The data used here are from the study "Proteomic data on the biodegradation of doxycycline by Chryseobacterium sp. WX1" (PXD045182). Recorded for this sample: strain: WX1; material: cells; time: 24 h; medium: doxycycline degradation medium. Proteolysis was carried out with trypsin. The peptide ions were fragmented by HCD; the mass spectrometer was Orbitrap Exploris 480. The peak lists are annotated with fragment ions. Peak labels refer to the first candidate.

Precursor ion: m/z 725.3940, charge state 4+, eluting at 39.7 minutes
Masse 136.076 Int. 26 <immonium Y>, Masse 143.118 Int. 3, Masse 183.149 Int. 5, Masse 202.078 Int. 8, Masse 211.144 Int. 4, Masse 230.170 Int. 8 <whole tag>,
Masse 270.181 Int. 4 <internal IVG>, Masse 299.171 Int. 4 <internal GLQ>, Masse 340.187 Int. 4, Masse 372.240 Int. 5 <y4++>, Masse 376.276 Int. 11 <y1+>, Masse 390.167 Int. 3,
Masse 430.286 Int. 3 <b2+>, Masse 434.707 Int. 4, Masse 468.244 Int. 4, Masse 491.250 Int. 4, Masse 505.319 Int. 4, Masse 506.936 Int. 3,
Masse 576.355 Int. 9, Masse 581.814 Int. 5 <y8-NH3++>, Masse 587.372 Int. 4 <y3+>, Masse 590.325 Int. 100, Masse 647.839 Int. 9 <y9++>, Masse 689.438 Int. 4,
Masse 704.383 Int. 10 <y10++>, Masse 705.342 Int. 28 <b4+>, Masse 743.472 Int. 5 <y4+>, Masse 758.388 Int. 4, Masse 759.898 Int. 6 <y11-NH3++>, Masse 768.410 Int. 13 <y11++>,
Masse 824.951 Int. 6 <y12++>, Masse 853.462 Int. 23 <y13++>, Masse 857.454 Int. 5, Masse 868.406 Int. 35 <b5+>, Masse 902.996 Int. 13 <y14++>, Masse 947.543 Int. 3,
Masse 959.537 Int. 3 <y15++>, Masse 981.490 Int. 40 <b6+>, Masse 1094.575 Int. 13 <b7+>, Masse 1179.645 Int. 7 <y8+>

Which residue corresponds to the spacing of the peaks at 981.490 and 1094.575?
gap=113.085; residue=leucine or isoleucine (L/I); residue mass=113.084

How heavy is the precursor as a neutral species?
In daltons, 2897.547, from (m/z − 1.00728) × 4.

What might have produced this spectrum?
{"(+229.16)-TVC(+57.02)DYLIVGLQIDPSHDRPNK(+229.16)": "confident"}

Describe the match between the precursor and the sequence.
The error is -0.2 ppm relative to the theoretical m/z of 725.3942.